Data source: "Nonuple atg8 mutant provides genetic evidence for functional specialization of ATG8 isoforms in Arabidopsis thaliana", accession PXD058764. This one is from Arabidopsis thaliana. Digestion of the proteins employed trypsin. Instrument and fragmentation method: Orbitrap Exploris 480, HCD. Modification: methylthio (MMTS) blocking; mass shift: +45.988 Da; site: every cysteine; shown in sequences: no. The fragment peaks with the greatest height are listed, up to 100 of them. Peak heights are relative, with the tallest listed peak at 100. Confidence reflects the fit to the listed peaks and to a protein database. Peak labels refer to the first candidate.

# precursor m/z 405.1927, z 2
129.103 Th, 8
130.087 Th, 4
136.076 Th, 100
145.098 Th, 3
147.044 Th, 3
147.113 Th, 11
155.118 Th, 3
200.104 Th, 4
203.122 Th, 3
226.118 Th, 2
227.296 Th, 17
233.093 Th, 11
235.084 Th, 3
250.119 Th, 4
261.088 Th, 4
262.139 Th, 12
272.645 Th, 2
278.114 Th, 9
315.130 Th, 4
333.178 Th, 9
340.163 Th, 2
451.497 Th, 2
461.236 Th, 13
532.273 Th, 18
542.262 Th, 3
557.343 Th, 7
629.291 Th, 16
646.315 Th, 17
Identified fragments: y1-H2O = 129.103; y1-NH3 = 130.087; immonium Y = 136.076; y1 = 147.113; internal AGA = 200.104; a2 = 250.119; b2-NH3 = 261.088; y2 = 262.139; b2 = 278.114; internal GAAD = 315.130; y3 = 333.178; y5 = 461.236; y6 = 532.273; y7-NH3 = 629.291; y7 = 646.315
Top hit: YNAGAADK
Confidence: confident, 99%
Modified residues: none
Bond coverage: 6 of 7
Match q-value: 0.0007